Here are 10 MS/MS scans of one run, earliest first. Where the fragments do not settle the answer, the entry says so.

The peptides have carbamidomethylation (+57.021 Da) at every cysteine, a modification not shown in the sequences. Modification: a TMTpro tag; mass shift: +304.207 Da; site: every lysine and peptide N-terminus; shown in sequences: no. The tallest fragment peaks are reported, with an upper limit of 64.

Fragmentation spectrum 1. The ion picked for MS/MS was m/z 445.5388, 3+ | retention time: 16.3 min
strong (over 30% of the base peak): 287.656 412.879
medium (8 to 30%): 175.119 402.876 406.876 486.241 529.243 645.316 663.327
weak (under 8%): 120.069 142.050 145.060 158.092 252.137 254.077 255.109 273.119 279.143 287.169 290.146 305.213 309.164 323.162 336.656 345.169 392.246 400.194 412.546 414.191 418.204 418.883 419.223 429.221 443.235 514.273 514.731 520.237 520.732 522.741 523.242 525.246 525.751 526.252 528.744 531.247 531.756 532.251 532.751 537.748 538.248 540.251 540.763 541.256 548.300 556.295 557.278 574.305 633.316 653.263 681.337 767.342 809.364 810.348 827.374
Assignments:
- y1, 175.12
- y2, 290.15
- y4 2+, 252.14
- y5, 574.31
- y5 2+, 287.66
- y6 2+, 345.17
- b1, 392.25
- y1-NH3, 158.09
- y2-NH3, 273.12
- y3-NH3, 429.22
- y4-NH3, 486.24
- y5-H2O, 556.30
- y5-NH3, 557.28
- y5-NH3 2+, 279.14
- y6-NH3 2+, 336.66
- b3-H3PO4, 548.30
- b4-H3PO4, 663.33
- b8-H3PO4 2+, 531.76
- precursor-H3PO4 3+, 412.88
- DAGR internal, 400.19
- tag ion, 305.21
First choice: SSS(+79.97)DAGRDR
Reliability: 0.50
Other possibilities: SS(+79.97)SDAGRDR - 0.45
The site of the modification is ambiguous.
Protein: Neuron navigator 1 (NAV1, Q8NEY1); Location: 577-585

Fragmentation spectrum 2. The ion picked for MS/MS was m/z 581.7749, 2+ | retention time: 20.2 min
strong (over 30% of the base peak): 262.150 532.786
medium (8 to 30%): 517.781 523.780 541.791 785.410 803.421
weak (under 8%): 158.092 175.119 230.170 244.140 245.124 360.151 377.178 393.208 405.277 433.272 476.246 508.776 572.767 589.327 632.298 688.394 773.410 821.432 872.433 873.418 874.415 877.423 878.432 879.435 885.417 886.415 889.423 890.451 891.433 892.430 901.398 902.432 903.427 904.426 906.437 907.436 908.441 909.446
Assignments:
- y1, 175.12
- y2, 262.15
- y3, 377.18
- y4, 476.25
- b1, 433.27
- b5, 901.40
- y1-NH3, 158.09
- y2-H2O, 244.14
- y2-NH3, 245.12
- y3-NH3, 360.15
- y6-H3PO4, 632.30
- b3-H3PO4, 589.33
- b4-H3PO4, 688.39
- b5-H3PO4, 803.42
- b6-H3PO4, 890.45
- a1, 405.28
- precursor-H3PO4 2+, 532.79
- precursor-H2O 2+, 572.77
First choice: QSS(+79.97)VDSR
Reliability: 0.50
Other possibilities: QS(+79.97)SVDSR - 0.45
The site of the modification is ambiguous.
Protein: Protein TANC2 (TANC2, Q9HCD6); Location: 34-40

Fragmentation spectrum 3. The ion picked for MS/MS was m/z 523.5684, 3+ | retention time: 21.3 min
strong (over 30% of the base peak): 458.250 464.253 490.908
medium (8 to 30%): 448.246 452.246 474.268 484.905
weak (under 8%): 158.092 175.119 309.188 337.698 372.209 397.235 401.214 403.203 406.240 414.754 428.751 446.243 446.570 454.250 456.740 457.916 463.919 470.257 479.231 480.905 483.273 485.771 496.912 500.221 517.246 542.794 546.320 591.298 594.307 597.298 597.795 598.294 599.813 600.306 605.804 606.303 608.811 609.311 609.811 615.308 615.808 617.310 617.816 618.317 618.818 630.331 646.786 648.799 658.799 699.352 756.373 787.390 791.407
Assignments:
- y1, 175.12
- y4, 403.20
- y5, 517.25
- y6, 630.33
- y1-NH3, 158.09
- y5-NH3, 500.22
- y7-H3PO4, 699.35
- y8-H3PO4, 756.37
- y9-H3PO4 2+, 456.74
- b3-H3PO4 2+, 309.19
- b4-H3PO4 2+, 337.70
- b10-H3PO4 2+, 648.80
- precursor-H3PO4 3+, 490.91
First choice: S(+79.97)SRGS(+79.97)LNGGNR
Reliability: 0.50
Other possibilities: SS(+79.97)RGS(+79.97)LNGGNR - 0.45
The site of the modification is ambiguous.
Protein: Bridge-like lipid transfer protein family member 1 (BLTP1, Q2LD37); Location: 2624-2634

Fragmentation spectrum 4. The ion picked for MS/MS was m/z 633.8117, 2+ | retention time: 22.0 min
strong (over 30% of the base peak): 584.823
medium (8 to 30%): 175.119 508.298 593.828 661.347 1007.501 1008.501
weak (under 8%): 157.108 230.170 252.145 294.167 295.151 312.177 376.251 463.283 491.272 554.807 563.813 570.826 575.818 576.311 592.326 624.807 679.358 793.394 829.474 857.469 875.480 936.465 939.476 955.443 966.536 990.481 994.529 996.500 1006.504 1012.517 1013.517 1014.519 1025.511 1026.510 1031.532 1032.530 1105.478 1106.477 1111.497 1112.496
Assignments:
- y1, 175.12
- y2, 312.18
- y4, 508.30
- b1, 376.25
- b2, 463.28
- b3, 592.33
- b6, 955.44
- y1-H2O, 157.11
- y2-H2O, 294.17
- y2-NH3, 295.15
- y4-NH3, 491.27
- y7-H3PO4, 793.39
- b4-H3PO4, 661.35
- b6-H3PO4, 857.47
- b7-H3PO4, 994.53
- precursor-H3PO4 2+, 584.82
- precursor-H2O 2+, 624.81
First choice: ASES(+79.97)PVHR
Reliability: 0.99
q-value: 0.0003; Protein: Polyisoprenoid diphosphate/phosphate phosphohydrolase PLPP6 (PLPP6, Q8IY26); Location: 60-67

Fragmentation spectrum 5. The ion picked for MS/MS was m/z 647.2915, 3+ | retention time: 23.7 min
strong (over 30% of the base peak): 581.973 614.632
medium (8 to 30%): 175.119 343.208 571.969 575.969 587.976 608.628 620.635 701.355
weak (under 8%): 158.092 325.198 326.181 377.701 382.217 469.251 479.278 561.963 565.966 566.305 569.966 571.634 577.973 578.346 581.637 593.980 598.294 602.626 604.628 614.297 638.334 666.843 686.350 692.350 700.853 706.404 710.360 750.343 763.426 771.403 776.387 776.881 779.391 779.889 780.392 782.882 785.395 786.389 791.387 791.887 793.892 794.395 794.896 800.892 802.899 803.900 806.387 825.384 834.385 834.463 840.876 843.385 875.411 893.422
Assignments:
- y1, 175.12
- y3, 343.21
- b2, 479.28
- b3, 578.35
- b4, 706.40
- b5, 763.43
- b6, 834.46
- y1-NH3, 158.09
- y3-H2O, 325.20
- y3-NH3, 326.18
- y5-H3PO4, 469.25
- y6-H3PO4, 598.29
- y7-H3PO4 2+, 377.70
- b10-H3PO4 2+, 638.33
- b11-H3PO4 2+, 666.84
- b12-H3PO4 2+, 750.34
- b14-H3PO4 2+, 834.39
- precursor-H3PO4 3+, 614.63
First choice: SSVQGASS(+79.97)REGS(+79.97)PAR
Reliability: 0.60
Other possibilities: SSVQGAS(+79.97)SREGS(+79.97)PAR - 0.40
The site of the modification is ambiguous.
Protein: BAG family molecular chaperone regulator 3 (BAG3, O95817); Location: 268-282

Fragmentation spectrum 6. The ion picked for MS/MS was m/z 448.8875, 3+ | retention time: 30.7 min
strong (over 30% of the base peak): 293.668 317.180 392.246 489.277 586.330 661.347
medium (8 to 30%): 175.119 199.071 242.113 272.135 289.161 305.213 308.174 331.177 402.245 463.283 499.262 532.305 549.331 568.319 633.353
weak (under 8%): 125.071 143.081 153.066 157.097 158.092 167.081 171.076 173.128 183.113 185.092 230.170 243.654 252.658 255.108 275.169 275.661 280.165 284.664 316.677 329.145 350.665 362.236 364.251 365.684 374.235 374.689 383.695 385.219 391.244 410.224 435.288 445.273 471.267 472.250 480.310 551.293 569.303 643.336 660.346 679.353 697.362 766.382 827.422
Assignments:
- y1, 175.12
- y2, 289.16
- y3, 402.25
- y4, 489.28
- y5, 586.33
- y5 2+, 293.67
- b1, 392.25
- b2, 463.28
- y1-NH3, 158.09
- y2-NH3, 272.14
- y3-NH3, 385.22
- y4-H2O, 471.27
- y4-NH3, 472.25
- y5-H2O, 568.32
- y5-NH3, 569.30
- y5-H2O 2+, 284.66
- y6-H2O, 697.36
- b2-H2O, 445.27
- b3-H3PO4, 532.31
- b4-H3PO4, 661.35
- a1, 364.25
- a2, 435.29
- PS-CO internal, 157.10
- PS-H2O internal, 167.08
- PS internal, 185.09
- tag ion, 305.21
First choice: SAS(+79.97)EPSLNR
Reliability: 0.99
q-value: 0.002; Protein: Serine/threonine-protein kinase B-raf (BRAF, P15056); Location: 727-735

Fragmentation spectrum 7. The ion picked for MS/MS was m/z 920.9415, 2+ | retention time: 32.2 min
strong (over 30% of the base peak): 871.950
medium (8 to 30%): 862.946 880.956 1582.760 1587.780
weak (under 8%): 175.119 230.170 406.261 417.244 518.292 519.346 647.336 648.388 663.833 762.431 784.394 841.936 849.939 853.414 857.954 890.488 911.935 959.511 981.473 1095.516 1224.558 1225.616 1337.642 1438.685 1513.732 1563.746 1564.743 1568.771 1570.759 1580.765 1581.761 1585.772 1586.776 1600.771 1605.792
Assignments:
- y1, 175.12
- y3, 417.24
- y4, 518.29
- y5, 647.34
- y6, 784.39
- b1, 406.26
- b2, 519.35
- b3, 648.39
- b4, 762.43
- b5, 890.49
- y7-H3PO4, 853.41
- y8-H3PO4, 981.47
- y9-H3PO4, 1095.52
- y10-H3PO4, 1224.56
- y11-H3PO4, 1337.64
- b6-H3PO4, 959.51
- b8-H3PO4, 1225.62
- b9-H3PO4 2+, 663.83
- b11-H3PO4, 1568.77
- precursor-H3PO4 2+, 871.95
- precursor-H2O 2+, 911.94
First choice: TLENQS(+79.97)HETLER
Reliability: 0.99
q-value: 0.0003; Protein: Nestin (NES, P48681); Location: 559-570

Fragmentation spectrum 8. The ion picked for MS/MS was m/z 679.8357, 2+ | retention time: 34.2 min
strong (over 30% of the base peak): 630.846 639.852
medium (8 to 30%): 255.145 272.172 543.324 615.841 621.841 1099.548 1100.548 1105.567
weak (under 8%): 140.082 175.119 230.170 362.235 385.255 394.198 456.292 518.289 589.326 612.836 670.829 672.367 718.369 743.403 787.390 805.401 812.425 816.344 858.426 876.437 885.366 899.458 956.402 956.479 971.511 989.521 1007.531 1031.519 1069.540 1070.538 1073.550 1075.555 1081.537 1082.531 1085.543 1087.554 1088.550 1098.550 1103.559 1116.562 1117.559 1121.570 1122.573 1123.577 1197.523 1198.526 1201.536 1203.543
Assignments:
- y1, 175.12
- y2, 272.17
- y3, 385.26
- y4, 456.29
- y5, 543.32
- y6, 672.37
- y7, 743.40
- b1, 362.24
- b5, 816.34
- y2-NH3, 255.15
- y8-H3PO4, 812.43
- y9-H3PO4, 899.46
- b3-H3PO4, 518.29
- b4-H3PO4, 589.33
- b5-H3PO4, 718.37
- b6-H3PO4, 805.40
- b6-H2O, 885.37
- b7-H3PO4, 876.44
- b7-H2O, 956.40
- b8-H3PO4, 989.52
- precursor-H3PO4 2+, 630.85
- precursor-H2O 2+, 670.83
First choice: GSS(+79.97)AESALPR
Reliability: 0.80
Other possibilities: GS(+79.97)SAESALPR - 0.20
The site of the modification is ambiguous.
Protein: Striated muscle preferentially expressed protein kinase (SPEG, Q15772); Location: 2013-2022

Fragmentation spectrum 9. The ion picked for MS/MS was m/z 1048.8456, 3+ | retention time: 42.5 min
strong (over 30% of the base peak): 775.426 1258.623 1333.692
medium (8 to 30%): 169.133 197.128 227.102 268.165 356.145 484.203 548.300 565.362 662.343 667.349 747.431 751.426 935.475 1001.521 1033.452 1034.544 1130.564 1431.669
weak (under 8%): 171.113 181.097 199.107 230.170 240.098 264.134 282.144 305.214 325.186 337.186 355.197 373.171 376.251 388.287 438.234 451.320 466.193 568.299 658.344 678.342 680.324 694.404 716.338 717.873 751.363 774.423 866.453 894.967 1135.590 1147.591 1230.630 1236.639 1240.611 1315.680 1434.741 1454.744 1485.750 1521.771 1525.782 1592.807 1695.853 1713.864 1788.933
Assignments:
- y1, 451.32
- y2, 565.36
- y3, 694.40
- y4, 751.43
- y5, 866.45
- y6, 1033.45
- y10, 1431.67
- y10 2+, 716.34
- b1, 376.25
- b3, 548.30
- b4, 662.34
- b5, 775.43
- b7, 1001.52
- b8, 1130.56
- b9, 1258.62
- b11, 1454.74
- b12, 1525.78
- b14, 1713.86
- y6-H3PO4, 935.48
- y7-H3PO4, 1034.54
- y8-H3PO4, 1135.59
- y8-H3PO4 2+, 568.30
- y9-H3PO4, 1236.64
- y10-H3PO4, 1333.69
- y10-H3PO4 2+, 667.35
- y11-H3PO4, 1434.74
- y11-H3PO4 2+, 717.87
- y12-H3PO4, 1521.77
- y13-H3PO4, 1592.81
- y15-H3PO4, 1788.93
- y15-H3PO4 2+, 894.97
- b9-H2O, 1240.61
- b14-H2O, 1695.85
- a5, 747.43
- a9, 1230.63
- PV-CO internal, 169.13
- VA internal, 171.11
- TP-H2O internal, 181.10
- PV internal, 197.13
- TP internal, 199.11
- PE internal, 227.10
- PVA internal, 268.17
- NIP internal, 325.19
- PVAS internal, 355.20
- PEE internal, 356.15
- PEEQ internal, 484.20
- PEEQPV internal, 680.32
- tag ion, 305.21
First choice: AGDNIPEEQPVASTPTTVS(+79.97)DGENK
Reliability: 0.99
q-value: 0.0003; Protein: Thioredoxin-related transmembrane protein 2 (TMX2, Q9Y320); Location: 270-293

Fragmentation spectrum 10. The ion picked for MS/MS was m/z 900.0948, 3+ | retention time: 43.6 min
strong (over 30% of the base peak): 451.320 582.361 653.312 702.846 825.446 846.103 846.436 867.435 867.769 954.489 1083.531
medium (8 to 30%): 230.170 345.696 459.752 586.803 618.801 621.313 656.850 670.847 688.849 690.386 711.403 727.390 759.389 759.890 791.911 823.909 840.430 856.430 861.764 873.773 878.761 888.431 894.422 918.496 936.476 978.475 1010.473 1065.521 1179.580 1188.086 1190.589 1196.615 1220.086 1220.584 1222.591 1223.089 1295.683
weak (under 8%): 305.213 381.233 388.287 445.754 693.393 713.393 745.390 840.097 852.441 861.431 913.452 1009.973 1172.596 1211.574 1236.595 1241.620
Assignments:
- y1, 451.32
- y2, 582.36
- y3, 711.40
- y4, 825.45
- y5, 954.49
- y6, 1083.53
- y7, 1196.62
- y8, 1295.68
- b3, 690.39
- b3 2+, 345.70
- b5, 918.50
- b5 2+, 459.75
- b8, 1236.60
- b8 2+, 618.80
- y3-H2O, 693.39
- y5-H2O, 936.48
- y7-NH3, 1179.58
- b8-CH4SO, 1172.60
- b9-H3PO4 2+, 653.31
- b10-H3PO4 2+, 702.85
- b11-H3PO4 2+, 759.39
- b12-H3PO4 2+, 823.91
- b13-H3PO4 2+, 888.43
- b15-H3PO4 2+, 1009.97
- precursor-H3PO4 3+, 867.44
- precursor-CH4SO 3+, 878.76
- precursor-NH3 3+, 894.42
- tag ion, 305.21
- b11-H3PO4 2+ 13C, 759.89
- precursor-H3PO4 3+ 13C, 867.77
- b15-H3PO4 2+ 13C, 1010.47
First choice: NRDVEM(+15.99)GNS(+79.97)VIEENEMK
Reliability: 0.99
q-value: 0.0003; Protein: Excitatory amino acid transporter 1 (SLC1A3, P43003); Location: 504-520

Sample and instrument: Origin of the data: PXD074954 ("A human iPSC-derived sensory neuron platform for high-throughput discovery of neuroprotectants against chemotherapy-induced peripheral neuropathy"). Derived from Homo sapiens. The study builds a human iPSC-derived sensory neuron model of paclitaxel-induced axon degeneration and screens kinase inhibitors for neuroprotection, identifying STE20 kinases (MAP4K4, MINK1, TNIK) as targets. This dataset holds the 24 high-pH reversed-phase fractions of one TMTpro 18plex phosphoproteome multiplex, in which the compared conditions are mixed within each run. Recorded for this sample: run type: fraction series; extract: Fe-NTA phosphopeptide enrichment; fraction: 7. The peptides result from digestion with trypsin. Fragmentation by HCD; spectra measured on Orbitrap Ascend.